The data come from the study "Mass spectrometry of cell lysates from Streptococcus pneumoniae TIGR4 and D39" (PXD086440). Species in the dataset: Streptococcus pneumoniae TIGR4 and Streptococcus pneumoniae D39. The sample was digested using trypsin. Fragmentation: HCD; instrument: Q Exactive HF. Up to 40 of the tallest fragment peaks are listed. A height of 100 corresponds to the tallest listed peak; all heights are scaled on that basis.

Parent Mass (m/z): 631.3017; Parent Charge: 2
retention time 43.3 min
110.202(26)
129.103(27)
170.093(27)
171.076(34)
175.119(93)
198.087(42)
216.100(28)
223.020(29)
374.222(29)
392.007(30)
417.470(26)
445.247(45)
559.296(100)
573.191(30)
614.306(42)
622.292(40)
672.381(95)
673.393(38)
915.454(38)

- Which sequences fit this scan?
  1) QSMNEINAAQR (secure, 99%)

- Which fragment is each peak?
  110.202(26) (n/a)
129.103(27) (n/a)
170.093(27) (n/a)
171.076(34) (n/a)
175.119(93) (y1)
198.087(42) (b2-H2O)
216.100(28) (b2)
223.020(29) (n/a)
374.222(29) (n/a)
392.007(30) (n/a)
417.470(26) (n/a)
445.247(45) (y4)
559.296(100) (y5)
573.191(30) (b5-NH3)
614.306(42) (n/a)
622.292(40) (prec-H2O²⁺)
672.381(95) (y6)
673.393(38) (n/a)
915.454(38) (y8)

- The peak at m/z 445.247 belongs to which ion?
  m/z 445.247 is due to y4, that is, the last 4 residues (AAQR), charge 1+.

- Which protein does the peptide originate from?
  Hypersensitive-induced reaction protein 4 (SPD_1984, A0A0H2ZQC2, Streptococcus pneumoniae), residues 176 to 186.